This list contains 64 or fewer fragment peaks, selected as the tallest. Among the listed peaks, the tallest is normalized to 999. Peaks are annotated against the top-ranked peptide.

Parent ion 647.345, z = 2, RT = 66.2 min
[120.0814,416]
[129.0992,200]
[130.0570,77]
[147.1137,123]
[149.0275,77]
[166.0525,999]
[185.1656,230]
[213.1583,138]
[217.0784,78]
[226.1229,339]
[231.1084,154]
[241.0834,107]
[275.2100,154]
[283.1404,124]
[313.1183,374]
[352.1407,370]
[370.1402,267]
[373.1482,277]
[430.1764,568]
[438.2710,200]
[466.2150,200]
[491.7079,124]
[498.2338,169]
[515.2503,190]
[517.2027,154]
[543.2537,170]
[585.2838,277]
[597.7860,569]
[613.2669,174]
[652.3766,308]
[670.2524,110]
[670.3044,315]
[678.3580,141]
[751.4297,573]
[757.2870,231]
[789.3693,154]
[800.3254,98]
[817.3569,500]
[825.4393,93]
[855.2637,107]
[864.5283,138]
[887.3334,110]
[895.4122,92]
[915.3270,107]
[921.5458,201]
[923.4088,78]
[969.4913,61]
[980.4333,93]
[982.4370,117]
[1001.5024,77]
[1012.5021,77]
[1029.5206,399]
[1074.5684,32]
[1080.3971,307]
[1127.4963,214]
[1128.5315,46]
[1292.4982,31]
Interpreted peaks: 120.0814 -> immonium F, 147.1137 -> y1, 231.1084 -> a2, 275.2100 -> y2, 373.1482 -> b3, 430.1764 -> b4, 438.2710 -> y3, 543.2537 -> b5, 652.3766 -> y5, 751.4297 -> y6, 864.5283 -> y7, 921.5458 -> y8
Peptide call: [Gln->pyro-Glu]-QFNGLVDVYKK [confident]
Modified residues: cyclisation to pyroglutamate on the N-terminus; Calculated mass: 1292.6765 Da; Backbone bonds with an ion: 7 of 10; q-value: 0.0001; Precursor neutral mass: 1292.675 Da

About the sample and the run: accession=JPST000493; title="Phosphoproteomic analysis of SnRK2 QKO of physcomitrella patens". Sample conditions: organism: Physcomitrella patens. The sample was digested using trypsin. Instrument for these spectra: TripleTOF 5600.